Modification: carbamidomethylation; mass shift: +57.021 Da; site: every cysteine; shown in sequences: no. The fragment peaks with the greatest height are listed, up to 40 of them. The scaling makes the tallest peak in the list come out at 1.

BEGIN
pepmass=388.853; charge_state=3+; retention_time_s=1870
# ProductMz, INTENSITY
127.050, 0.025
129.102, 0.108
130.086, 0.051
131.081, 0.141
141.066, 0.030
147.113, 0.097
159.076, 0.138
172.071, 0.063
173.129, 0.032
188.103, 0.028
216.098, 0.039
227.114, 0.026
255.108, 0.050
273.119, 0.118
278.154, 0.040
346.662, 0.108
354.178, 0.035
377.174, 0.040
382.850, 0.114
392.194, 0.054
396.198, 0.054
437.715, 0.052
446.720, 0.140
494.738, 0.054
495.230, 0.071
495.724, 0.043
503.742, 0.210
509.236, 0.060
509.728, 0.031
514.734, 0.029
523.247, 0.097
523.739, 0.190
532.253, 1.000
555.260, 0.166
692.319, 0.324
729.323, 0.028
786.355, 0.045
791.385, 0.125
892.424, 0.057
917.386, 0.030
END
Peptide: TGNTVHYNMK
Confidence: firm, 99%
Other candidates: none close
Calculated mass: 1163.5393 Da
Matched intensity: 89%
Backbone bonds with an ion: 9 of 9
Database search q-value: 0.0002
Protein match: Large ribosomal subunit protein eL39 (rpl39, P05767)
Protein positions: 31-40
Taxon: Schizosaccharomyces pombe
Peaks accounted for: 129.102 [y1-H2O], 130.086 [y1-NH3], 131.081 [a2], 141.066 [b2-H2O], 147.113 [y1], 159.076 [b2], 172.071 [internal-GN], 188.103 [internal-NT-CO], 216.098 [internal-NT], 255.108 [b3-H2O], 273.119 [b3], 278.154 [y2], 346.662 [y5^2], 382.850 [precursor-H2O^3], 392.194 [y3], 396.198 [y6^2], 437.715 [y7-H2O^2], 446.720 [y7^2], 494.738 [y8-H2O^2], 495.230 [y8-NH3^2], 503.742 [y8^2], 509.728 [b9^2], 523.247 [y9-H2O^2], 523.739 [y9-NH3^2], 532.253 [y9^2], 555.260 [y4], 692.319 [y5], 791.385 [y6]

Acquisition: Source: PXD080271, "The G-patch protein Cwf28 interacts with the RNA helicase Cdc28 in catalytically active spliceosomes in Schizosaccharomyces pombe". The sample was sourced from Schizosaccharomyces pombe. Experimental condition: strain: h- cwf28-TAP::KanMX4; genotype: Cwf28 C-terminally TAP-tagged; material: tandem affinity purification eluate from cells; treatment: bait: Cwf28-TAP; medium: YE + 5S, 32 °C; extract: tandem affinity purification, tryptic digest. Protease: trypsin. The fragmentation method was HCD, and the measurements were made on LTQ Orbitrap Elite.